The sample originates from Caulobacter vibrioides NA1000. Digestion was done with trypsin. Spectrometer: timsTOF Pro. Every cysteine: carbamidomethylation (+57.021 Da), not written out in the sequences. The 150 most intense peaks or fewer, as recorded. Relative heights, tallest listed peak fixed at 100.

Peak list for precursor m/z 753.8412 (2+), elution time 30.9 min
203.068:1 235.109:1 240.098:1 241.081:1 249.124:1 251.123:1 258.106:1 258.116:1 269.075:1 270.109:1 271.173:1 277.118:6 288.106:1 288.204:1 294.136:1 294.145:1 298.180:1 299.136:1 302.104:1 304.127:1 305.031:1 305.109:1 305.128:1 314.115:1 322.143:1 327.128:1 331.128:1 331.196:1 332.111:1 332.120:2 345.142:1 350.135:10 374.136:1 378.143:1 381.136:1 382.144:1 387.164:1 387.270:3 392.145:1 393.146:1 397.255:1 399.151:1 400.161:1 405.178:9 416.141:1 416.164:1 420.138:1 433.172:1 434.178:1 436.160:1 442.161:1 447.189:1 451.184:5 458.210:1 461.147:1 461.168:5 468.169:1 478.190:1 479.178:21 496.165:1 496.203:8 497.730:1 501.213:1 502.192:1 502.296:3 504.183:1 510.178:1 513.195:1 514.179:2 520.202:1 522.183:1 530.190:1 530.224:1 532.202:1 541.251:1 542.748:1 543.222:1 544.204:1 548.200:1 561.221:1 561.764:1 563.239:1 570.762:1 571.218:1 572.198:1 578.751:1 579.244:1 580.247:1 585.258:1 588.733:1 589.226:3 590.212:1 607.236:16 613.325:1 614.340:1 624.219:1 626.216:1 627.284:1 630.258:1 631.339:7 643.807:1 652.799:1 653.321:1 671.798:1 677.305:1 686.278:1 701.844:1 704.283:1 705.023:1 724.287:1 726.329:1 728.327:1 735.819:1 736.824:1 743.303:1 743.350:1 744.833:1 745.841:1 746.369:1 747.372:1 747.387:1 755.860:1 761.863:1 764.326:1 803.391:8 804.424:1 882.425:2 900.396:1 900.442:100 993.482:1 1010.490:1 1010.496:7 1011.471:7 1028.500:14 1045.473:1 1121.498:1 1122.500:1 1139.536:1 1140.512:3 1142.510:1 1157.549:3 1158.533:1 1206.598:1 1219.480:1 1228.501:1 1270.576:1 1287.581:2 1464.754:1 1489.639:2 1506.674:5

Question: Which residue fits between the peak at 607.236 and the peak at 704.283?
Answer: The gap amounts to 97.047; the matching residue is proline (P) at residue mass 97.053.

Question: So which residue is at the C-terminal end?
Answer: Arginine, symbol R.

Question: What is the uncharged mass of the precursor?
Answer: The calculation (m/z − 1.00728) × 2 returns 1505.668 Da.

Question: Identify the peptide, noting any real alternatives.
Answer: SDFEQPGDEDVLR
Est. probability: 99%

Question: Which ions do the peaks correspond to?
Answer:
mz,ion
288.204,y2
387.270,y3
502.296,y4
631.339,y5
746.369,y6
803.391,y7
900.442,y8
1028.500,y9
1157.549,y10
203.068,b2
350.135,b3
479.178,b4
607.236,b5
704.283,b6
1219.480,b11
613.325,y5-H2O
882.425,y8-H2O
1010.496,y9-H2O
1011.471,y9-NH3
1139.536,y10-H2O
1140.512,y10-NH3
570.762,y10-NH3++
1287.581,y11-NH3
643.807,y11-H2O++
461.168,b4-H2O
589.226,b5-H2O
590.212,b5-NH3
686.278,b6-H2O
743.303,b7-H2O
322.143,a3
451.184,a4
579.244,a5
744.833,parent-H2O++
1506.674,parent
240.098,int EQ-H2O
249.124,int FE-CO
258.106,int EQ
270.109,int PGD
277.118,int FE
374.136,int DFE-H2O
387.164,int FEQ-H2O
392.145,int DFE
399.151,int PGDE
405.178,int FEQ
514.179,int PGDED
520.202,int DFEQ
393.146,int DFE 13C
580.247,a5 13C
747.372,y6 13C

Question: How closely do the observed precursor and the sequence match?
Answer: Compared with the calculated m/z (753.8390), the error amounts to +2.9 ppm.

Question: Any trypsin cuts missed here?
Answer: No missed sites.

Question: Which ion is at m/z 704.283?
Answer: The peak at m/z 704.283 is b6: the first 6 residues (SDFEQP), charge 1+.